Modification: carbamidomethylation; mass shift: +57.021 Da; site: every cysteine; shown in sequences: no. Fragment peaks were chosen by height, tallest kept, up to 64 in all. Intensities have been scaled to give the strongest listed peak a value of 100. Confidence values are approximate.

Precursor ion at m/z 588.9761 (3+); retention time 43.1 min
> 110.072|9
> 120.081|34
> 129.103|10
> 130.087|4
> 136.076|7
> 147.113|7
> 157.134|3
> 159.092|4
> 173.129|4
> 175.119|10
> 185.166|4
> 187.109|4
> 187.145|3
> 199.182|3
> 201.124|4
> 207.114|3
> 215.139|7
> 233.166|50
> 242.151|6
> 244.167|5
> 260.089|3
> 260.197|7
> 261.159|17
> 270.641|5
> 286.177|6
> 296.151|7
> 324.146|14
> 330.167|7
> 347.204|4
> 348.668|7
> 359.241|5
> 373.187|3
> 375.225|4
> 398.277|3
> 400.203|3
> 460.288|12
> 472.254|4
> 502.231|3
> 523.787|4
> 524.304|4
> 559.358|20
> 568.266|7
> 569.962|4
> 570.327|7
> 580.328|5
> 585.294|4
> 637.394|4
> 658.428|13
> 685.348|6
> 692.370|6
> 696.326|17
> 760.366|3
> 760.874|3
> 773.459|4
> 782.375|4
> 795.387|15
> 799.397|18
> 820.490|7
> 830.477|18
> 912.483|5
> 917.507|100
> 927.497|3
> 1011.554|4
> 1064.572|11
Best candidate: [Carbamyl]-DLCRLFSGDVVLTAR
Conf.: 99%
Mods: carbamylation on the N-terminus | Molecular formula: C75H125N23O24S | Calculated monoisotopic mass: 1763.8989 Da | Error: +4.3 ppm | Bond coverage: 9 of 14 | Organism: Homo sapiens | Precursor neutral mass: 1763.906 Da
Peak identities: immonium F (120.08), y1 (175.12), int. LT-CO (187.15), int. LT (215.14), int. LF-CO (233.17), int. SGD (260.09), int. LF (261.16), int. LTA (286.18), y3 (347.20), y4 (460.29), y10-H2O++ (523.79), y5 (559.36), y11-H2O++ (580.33), y6 (658.43), y7 (773.46), y8 (830.48), y9 (917.51), y10 (1064.57)

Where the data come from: The sample material stems from Homo sapiens. The digest was prepared with trypsin. Fragmented by HCD.